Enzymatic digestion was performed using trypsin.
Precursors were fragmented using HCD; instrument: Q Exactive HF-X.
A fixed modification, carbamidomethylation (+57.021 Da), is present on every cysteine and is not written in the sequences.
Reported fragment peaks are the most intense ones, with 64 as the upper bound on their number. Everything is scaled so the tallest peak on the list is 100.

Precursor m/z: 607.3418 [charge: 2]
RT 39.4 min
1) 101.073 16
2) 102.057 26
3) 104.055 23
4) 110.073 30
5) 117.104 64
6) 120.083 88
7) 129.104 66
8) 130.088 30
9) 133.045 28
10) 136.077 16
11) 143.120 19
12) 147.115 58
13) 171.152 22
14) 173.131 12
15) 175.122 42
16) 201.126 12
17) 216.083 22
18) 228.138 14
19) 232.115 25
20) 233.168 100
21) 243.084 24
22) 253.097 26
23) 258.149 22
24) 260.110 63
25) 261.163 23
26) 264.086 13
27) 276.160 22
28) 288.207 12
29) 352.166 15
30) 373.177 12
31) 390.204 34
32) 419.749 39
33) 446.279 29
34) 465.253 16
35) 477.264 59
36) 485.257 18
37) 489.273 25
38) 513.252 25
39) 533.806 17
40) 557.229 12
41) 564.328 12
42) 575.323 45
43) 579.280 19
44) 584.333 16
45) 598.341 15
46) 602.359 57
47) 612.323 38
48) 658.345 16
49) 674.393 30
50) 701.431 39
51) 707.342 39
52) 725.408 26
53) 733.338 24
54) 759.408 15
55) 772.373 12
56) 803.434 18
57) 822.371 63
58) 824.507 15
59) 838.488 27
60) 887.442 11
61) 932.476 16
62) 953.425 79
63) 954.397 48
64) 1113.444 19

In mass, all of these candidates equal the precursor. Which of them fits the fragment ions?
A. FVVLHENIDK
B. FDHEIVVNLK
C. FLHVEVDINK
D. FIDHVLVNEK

FIDHVLVNEK, listed as D. The b and y ion matches total 4 for A, 2 for B, 6 for C and 14 for D.

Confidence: 99%
Identified fragments: imm(E) at 102.057; imm(H) at 110.073; imm(F) at 120.083; y1-H2O at 129.104; y1-NH3 at 130.088; y1 at 147.115; a2 at 233.168; internal DH at 253.097; y2-H2O at 258.149; b2 at 261.163; y2 at 276.160; internal DHV at 352.166; y3-NH3 at 373.177; y3 at 390.204; y7 2+ at 419.749; internal IDHV at 465.253; y8 2+ at 477.264; a4 at 485.257; y4 at 489.273; b4 at 513.252; y9 2+ at 533.806; prec-H2O 2+ at 598.341; y5 at 602.359; b5 at 612.323; y6 at 701.431; b6 at 725.408; y7 at 838.488
Likely interfering peptide: VCMDQCMIR, 2+, precursor 606.76. Ions: y1 at 175.122; b2 at 260.110; y2 at 288.207; y4 at 579.280; y5 at 707.342; y6 at 822.371; y8 at 1113.444